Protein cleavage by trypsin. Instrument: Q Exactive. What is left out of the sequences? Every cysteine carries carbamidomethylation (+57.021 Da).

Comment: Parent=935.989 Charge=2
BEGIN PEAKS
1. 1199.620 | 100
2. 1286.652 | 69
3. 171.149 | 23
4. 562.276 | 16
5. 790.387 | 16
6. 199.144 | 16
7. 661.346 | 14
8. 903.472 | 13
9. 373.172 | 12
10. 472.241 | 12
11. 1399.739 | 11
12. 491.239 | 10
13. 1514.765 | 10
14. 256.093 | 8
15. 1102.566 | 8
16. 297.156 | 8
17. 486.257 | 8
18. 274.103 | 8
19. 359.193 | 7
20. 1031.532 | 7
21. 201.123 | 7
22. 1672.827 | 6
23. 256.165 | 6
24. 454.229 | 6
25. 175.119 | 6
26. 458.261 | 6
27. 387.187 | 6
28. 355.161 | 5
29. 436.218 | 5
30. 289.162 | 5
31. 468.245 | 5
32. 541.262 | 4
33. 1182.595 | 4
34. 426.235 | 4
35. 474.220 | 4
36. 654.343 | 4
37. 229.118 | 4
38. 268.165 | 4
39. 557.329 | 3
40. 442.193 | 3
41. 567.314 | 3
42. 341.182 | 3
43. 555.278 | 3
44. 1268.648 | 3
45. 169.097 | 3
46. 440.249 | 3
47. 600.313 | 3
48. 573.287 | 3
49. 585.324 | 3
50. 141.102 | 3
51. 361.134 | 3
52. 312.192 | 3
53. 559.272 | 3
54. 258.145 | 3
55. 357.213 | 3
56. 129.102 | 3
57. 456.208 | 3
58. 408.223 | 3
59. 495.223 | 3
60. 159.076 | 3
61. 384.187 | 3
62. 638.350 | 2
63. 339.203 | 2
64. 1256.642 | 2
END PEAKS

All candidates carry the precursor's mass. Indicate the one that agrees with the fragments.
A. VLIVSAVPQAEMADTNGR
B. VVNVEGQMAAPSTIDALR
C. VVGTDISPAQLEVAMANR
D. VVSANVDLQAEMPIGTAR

C; VVGTDISPAQLEVAMANR. Compare the matched b and y ions: 1 for A, 3 for B, 20 for C and 5 for D.

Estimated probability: 0.99
Fragment matches: 141.102: internal PA-CO; 159.076: internal GT; 169.097: internal PA; 171.149: a2; 175.119: y1; 199.144: b2; 201.123: internal IS; 229.118: internal DI; 256.093: internal GTD-H2O; 256.165: b3; 258.145: internal VGT; 274.103: internal GTD; 289.162: y2; 297.156: internal PAQ; 339.203: b4-H2O; 357.213: b4; 373.172: internal VGTD; 384.187: internal SPAQ; 387.187: internal GTDI; 454.229: b5-H2O; 472.241: b5; 491.239: y4; 557.329: a6; 562.276: y5; 567.314: b6-H2O; 585.324: b6; 600.313: y11(2+); 638.350: internal PAQLEV; 654.343: b7-H2O; 661.346: y6; 790.387: y7; 903.472: y8; 1031.532: y9; 1102.566: y10; 1182.595: y11-NH3; 1199.620: y11; 1268.648: y12-H2O; 1286.652: y12; 1399.739: y13; 1514.765: y14; 1672.827: y16